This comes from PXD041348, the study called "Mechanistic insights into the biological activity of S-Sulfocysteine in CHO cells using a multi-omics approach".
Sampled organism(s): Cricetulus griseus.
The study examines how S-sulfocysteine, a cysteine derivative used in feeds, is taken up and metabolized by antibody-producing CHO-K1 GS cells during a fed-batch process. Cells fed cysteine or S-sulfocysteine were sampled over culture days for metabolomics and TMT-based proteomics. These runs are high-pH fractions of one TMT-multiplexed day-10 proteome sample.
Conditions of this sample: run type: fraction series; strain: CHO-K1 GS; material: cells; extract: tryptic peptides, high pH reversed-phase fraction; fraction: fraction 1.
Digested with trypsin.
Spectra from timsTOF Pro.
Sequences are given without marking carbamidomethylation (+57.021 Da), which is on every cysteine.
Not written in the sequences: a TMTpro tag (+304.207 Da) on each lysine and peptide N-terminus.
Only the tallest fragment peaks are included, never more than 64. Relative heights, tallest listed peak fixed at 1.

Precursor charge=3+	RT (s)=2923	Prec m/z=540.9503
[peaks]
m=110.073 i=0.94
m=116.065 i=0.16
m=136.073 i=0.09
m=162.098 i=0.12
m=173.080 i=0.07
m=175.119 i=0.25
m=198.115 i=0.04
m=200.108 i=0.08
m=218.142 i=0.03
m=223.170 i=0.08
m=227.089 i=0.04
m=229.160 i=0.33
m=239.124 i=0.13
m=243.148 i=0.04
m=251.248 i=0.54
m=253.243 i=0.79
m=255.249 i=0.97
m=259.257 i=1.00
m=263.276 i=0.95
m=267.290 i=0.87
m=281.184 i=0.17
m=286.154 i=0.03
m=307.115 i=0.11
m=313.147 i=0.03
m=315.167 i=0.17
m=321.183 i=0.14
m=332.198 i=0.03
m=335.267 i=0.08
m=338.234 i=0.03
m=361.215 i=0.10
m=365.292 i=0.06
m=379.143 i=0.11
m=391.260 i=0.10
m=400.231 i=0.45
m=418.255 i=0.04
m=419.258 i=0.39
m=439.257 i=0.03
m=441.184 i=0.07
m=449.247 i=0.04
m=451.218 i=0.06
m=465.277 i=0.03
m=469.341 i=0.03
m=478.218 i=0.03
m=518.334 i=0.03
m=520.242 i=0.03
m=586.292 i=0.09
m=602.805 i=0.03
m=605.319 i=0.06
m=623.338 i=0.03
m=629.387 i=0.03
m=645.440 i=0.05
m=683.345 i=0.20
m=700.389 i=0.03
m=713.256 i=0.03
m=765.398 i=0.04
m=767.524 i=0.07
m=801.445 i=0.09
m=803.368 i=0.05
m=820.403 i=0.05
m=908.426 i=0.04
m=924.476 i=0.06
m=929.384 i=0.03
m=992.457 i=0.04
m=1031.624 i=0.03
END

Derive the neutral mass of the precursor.
Multiplying (m/z − 1.00728) by 3 gives a neutral mass of 1619.829 Da.

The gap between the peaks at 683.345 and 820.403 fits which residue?
A gap of 137.058 fits histidine (H), residue mass 137.059.

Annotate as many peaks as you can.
{"110.073": "immonium H", "175.119": "y1", "286.154": "y2-NH3", "391.260": "a1", "400.231": "y3", "419.258": "b1", "586.292": "y5", "602.805": "b9-NH3^2", "629.387": "b3", "683.345": "y6", "801.445": "b5", "803.368": "y7-NH3", "820.403": "y7", "992.457": "y9"}

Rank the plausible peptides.
NPIGDHPADPQR
How sure: confident, 99%
Lower-ranked matches: none close

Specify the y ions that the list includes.
y1, y3, y5, y6, y7 and y9.

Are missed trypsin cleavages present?
No site was missed.

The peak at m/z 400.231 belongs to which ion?
For m/z 400.231, the assignment is y3: the last 3 residues (PQR), charge 1+.

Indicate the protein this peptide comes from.
Tumor necrosis factor receptor superfamily member 10B (I79_001515, G3GUY9), residues 57 to 68; number of other genes with the same peptide: 1.